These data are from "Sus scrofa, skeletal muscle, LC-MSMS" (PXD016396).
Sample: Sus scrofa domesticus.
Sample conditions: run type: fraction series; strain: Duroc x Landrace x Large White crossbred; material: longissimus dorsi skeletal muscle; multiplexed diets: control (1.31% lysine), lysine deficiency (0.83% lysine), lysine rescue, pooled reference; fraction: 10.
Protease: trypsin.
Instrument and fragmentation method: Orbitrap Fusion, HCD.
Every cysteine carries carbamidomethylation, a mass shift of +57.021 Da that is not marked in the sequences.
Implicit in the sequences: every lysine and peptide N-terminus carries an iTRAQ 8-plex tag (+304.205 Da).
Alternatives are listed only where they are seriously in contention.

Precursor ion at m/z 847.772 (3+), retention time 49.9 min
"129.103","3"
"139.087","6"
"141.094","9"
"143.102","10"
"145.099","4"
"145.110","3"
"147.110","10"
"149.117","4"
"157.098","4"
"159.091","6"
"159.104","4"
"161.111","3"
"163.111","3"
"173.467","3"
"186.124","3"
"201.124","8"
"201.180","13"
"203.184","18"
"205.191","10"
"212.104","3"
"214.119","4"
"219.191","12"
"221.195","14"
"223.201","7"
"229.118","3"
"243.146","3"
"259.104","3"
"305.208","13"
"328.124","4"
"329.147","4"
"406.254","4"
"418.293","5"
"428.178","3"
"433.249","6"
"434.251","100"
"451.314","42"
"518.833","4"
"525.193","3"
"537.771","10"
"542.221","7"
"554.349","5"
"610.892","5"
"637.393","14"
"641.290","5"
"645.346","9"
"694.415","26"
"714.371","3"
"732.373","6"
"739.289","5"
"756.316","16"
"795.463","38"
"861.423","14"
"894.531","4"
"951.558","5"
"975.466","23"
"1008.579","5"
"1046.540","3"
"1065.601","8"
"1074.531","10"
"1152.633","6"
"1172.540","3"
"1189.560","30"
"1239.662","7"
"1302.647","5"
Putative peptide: EPNSENVDISSGGGVTGWK (0.99)
Modified residues: only the fixed ones | Chemical formula: C95[13C]14H173N29[15N]2O38 | Theoretical neutral mass: 2540.2968 Da | From protein: small monomeric GTPase (RAB10, A0A8D1AT81) | Protein positions: 178-196 | Order not shown by the fragments: P2-N3
Peak identities: y_1+ at 451.314, y_2+ at 637.393, y_3+ at 694.415, y_4+ at 795.463, y_5+ at 894.531, y_6+ at 951.558, y_7+ at 1008.579, y_8+ at 1065.601, y_9+ at 1152.633, y_10+ at 1239.662, b_1+ at 434.251, b_3+ at 645.346, b_4+ at 732.373, b_5+ at 861.423, b_6+ at 975.466, b_7+ at 1074.531, b_8+ at 1189.560, b_9+ at 1302.647, b_4-H2O+ at 714.371, b_8-NH3+ at 1172.540, a_1+ at 406.254, a_7+ at 1046.540, int. GV-CO at 129.103, int. GV at 157.098, int. NV-CO at 186.124, int. IS at 201.124, int. PN at 212.104, int. NV at 214.119, int. DI at 229.118, int. SGGG at 259.104, int. NVD at 329.147, int. PNSE at 428.178, int. PNSEN at 542.221, int. PNSENV at 641.290, imm. W at 159.091